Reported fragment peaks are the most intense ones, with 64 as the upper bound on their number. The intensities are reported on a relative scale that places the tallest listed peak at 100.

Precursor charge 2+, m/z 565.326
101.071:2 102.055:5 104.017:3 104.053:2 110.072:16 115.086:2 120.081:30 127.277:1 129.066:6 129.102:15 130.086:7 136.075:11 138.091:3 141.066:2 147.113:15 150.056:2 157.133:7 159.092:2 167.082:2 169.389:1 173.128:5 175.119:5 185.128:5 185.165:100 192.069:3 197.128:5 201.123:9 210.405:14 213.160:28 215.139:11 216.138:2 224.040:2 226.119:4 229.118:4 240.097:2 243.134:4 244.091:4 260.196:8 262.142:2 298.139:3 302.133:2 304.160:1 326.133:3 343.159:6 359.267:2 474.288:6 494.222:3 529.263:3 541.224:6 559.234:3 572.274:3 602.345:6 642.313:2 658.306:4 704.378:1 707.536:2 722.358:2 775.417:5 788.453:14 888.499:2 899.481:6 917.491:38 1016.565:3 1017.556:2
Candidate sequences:
1. LVESVQDVLK (0.99)
Mods: none
Elemental formula: C50H88N12O17
Calculated mass: 1128.6390 Da
Explained intensity: 59%
Bonds covered: 8 of 9
Source protein: Beta sliding clamp (dnaN, P05649)
Protein positions: 10-19
Organism: Bacillus subtilis
Observed mass: 1128.637 Da
Order not fixed by the main ion series: S4-V5
Peaks accounted for: 185.17 -> a2 | 917.49 -> y8 | 213.16 -> b2 | 147.11 -> y1 | 129.10 -> y1-H2O | 788.45 -> y7 | 201.12 -> internal VE-CO | 260.20 -> y2 | 130.09 -> y1-NH3 | 602.35 -> y5 | 899.48 -> y8-H2O | 474.29 -> y4 | 343.16 -> internal VQD | 102.06 -> imm. E | 229.12 -> internal VE | 244.09 -> internal QD | 1016.57 -> y9 | 101.07 -> imm. Q | 359.27 -> y3

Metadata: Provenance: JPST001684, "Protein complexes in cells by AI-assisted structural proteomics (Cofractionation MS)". The sample was obtained from Bacillus subtilis subsp. subtilis str. 168. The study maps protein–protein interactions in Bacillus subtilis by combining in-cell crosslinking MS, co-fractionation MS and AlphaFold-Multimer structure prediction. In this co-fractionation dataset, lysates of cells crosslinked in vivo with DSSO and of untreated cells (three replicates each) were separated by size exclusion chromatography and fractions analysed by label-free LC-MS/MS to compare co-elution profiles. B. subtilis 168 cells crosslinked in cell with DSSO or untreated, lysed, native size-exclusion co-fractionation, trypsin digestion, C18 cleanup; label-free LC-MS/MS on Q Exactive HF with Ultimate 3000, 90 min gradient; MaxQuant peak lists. Experimental condition: strain: 168. Protease for the digest: trypsin.